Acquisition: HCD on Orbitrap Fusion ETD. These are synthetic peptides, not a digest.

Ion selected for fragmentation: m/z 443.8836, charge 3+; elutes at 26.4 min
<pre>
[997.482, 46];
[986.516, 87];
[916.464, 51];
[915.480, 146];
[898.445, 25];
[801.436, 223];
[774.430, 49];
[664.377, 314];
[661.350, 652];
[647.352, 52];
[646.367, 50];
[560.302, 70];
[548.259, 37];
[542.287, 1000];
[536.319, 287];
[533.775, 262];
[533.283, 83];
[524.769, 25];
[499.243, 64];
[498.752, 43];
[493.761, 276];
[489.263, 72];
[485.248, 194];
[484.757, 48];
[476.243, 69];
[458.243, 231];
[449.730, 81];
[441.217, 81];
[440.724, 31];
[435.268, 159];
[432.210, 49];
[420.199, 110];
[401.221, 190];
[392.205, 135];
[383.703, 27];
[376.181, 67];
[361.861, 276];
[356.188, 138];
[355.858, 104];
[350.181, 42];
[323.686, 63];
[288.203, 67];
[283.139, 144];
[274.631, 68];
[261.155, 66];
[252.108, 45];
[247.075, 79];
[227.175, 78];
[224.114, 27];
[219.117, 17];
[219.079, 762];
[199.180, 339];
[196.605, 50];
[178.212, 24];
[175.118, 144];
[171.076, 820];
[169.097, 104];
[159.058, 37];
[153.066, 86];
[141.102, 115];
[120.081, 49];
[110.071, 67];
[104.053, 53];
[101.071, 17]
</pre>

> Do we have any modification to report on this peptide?
No reportable modification.

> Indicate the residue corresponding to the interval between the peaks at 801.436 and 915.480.
The gap is 114.044, which matches asparagine (N), residue mass 114.043.

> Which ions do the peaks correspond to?
y1 175.118
y2 288.203
y3 435.268
y4 536.319
y5 664.377
y6 801.436
y6 2+ 401.221
y7 915.480
y7 2+ 458.243
y8 986.516
y8 2+ 493.761
y9 2+ 542.287
y9 3+ 361.861
b2 247.075
y5-H2O 646.367
y5-NH3 647.352
y5-H2O 2+ 323.686
y7-NH3 898.445
y7-NH3 2+ 449.730
y8-H2O 2+ 484.757
y8-NH3 2+ 485.248
y9-H2O 2+ 533.283
y9-NH3 2+ 533.775
a2 219.079
PA-CO internal 141.102
PA internal 169.097
NH-CO internal 224.114
NH internal 252.108
FL internal 261.155
PAN internal 283.139
PANH internal 420.199
PANHQ internal 548.259
imm(Q) 101.071
imm(M) 104.053
imm(H) 110.071
imm(F) 120.081

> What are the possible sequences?
DMPANHQTFLR
Assignment confidence: firm